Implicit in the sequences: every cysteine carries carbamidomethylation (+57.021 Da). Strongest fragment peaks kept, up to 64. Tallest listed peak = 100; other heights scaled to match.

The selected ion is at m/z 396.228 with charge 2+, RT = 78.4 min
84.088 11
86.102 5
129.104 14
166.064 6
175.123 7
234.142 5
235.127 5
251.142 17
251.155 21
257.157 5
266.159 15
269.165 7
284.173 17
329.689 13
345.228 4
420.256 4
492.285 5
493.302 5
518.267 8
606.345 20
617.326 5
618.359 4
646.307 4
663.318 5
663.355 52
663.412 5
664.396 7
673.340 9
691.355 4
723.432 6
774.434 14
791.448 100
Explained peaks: [(257.157, "y2-NH3+"), (345.228, "y3+"), (492.285, "y4+"), (518.267, "b5+"), (606.345, "y5+"), (663.355, "y6+"), (791.448, "precursor+")]
Peptide matches:
#1 KGNFAVR (confident)
PTMs: none; Molecular formula: C35H58N12O9; Theoretical neutral mass: 790.4450 Da; Intensity explained: 48%; Bonds covered: 5 of 6; From protein: Methyl-accepting chemotaxis protein (F7218_01865, A0A7K1NZI7); Location: 402-408; Taxon: Helicobacter pylori; Order not fixed by the main ion series: V6-R7

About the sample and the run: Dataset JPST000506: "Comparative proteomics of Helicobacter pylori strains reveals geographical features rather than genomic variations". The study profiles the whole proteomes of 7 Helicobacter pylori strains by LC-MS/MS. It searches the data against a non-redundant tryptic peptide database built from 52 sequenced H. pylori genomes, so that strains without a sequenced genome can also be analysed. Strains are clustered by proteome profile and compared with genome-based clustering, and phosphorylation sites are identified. Sample conditions: organism: Helicobacter pylori. Digestion protease: trypsin.